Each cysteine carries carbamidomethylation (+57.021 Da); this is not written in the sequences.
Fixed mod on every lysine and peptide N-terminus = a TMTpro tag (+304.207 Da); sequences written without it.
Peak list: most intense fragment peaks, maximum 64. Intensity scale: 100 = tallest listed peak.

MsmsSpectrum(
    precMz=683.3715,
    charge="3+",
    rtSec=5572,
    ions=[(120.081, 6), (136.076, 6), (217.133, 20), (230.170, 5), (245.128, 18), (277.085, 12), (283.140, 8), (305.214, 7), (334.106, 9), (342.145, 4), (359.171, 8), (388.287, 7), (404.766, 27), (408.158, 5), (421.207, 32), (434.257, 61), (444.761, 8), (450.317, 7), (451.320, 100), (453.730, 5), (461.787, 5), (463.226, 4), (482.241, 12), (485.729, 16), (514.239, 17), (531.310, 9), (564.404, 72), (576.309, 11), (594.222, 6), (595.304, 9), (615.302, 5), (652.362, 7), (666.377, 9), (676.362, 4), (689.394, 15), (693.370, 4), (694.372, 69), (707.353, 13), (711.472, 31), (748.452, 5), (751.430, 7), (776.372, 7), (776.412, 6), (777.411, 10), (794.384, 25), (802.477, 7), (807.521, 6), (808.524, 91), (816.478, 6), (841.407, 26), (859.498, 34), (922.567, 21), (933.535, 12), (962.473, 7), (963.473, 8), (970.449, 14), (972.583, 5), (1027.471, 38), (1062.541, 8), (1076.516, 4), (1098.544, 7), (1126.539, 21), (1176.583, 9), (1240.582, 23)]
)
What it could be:
  EPYM[+15.9949]EGVNPFIK: secure
Modified residues: oxidation on M4
Formula: C82[13C]14H148N16[15N]4O26S
Precursor mass error: -0.9 ppm
Intensity explained: 71%
Source protein: Ras GTPase-activating protein 1 (RASA1, P20936)
Residues whose order the peaks leave open: none
Assignments: 120.08 (imm. F), 136.08 (imm. Y), 217.13 (PF-CO internal), 245.13 (PF internal), 277.09 (M[+15.9949]E internal), 305.21 (cleaved tag), 334.11 (M[+15.9949]EG internal), 359.17 (NPF internal), 404.77 (y4++), 408.16 (PYM[+15.9949] internal), 434.26 (b1), 451.32 (y1), 461.79 (y5++), 531.31 (b2), 564.40 (y2), 594.22 (PYM[+15.9949]EG internal), 666.38 (a3), 676.36 (b3-H2O), 694.37 (b3), 711.47 (y3), 777.41 (b4-CH4SO), 808.52 (y4), 841.41 (b4), 922.57 (y5), 963.47 (b6-CH4SO), 970.45 (b5), 1027.47 (b6), 1062.54 (b7-CH4SO), 1098.54 (a7), 1126.54 (b7), 1176.58 (b8-CH4SO), 1240.58 (b8)

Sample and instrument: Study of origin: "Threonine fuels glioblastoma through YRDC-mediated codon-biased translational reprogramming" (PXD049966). The sample analysed here came from Homo sapiens. Recorded for this sample: strain: GSC456; material: glioblastoma stem cells; health: glioblastoma; fraction: 04. Proteins were digested with trypsin. Fragmentation: HCD; instrument: Orbitrap Fusion Lumos.